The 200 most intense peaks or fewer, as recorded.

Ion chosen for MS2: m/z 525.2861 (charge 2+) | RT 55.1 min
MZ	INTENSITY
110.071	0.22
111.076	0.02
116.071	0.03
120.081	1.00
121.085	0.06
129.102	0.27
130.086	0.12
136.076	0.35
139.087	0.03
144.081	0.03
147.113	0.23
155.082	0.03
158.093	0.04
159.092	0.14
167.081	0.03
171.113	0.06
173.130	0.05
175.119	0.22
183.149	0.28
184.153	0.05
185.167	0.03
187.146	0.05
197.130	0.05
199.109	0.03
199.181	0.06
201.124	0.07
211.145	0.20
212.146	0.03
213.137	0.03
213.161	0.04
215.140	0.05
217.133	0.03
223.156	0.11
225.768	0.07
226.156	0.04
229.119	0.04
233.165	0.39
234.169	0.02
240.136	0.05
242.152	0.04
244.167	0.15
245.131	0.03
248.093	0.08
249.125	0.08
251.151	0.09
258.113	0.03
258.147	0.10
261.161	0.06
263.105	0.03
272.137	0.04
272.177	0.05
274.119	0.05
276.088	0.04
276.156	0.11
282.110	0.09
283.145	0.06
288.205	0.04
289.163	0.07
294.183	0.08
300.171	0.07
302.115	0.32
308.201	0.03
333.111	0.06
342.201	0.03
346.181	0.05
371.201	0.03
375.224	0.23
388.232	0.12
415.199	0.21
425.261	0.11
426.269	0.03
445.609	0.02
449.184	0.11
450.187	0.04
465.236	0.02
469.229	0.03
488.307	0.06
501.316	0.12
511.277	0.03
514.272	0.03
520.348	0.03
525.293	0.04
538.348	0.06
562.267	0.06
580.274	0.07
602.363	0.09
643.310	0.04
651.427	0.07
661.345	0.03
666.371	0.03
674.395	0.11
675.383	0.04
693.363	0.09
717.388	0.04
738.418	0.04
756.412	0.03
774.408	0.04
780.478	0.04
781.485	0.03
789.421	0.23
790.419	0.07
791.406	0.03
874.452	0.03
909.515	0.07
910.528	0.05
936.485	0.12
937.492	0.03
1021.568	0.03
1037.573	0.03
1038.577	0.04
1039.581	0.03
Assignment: LFDWIVEK
ID confidence: 0.98
Modified residues: none | Matched intensity: 40% | Backbone bonds with an ion: 7 of 7 | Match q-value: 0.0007 | Precursor neutral mass: 1048.558 Da
Annotated peaks: 120.081 immonium F | 121.085 immonium F iso1 | 129.102 y1-H2O | 130.086 y1-NH3 | 147.113 y1 | 159.092 immonium W | 233.165 a2 | 234.169 a2 iso1 | 258.147 y2-H2O | 261.161 b2 | 276.156 y2 | 342.201 int. IVE | 375.224 y3 | 415.199 int. DWI | 449.184 int. FDW | 450.187 int. FDW iso1 | 488.307 y4 | 562.267 b4 | 674.395 y5 | 756.412 b6-H2O | 789.421 y6 | 790.419 y6 iso1 | 936.485 y7 | 937.492 y7 iso1

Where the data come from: The analysed material came from Triticum aestivum. Sample conditions: material: protoplasts; genotype: transient expression of TaSGT1-GFP; treatment: bait TaSGT1-GFP; time: 16 h after transfection; extract: immunoprecipitation eluate. The protein sample was treated with trypsin for digestion. Method used for fragmentation: HCD.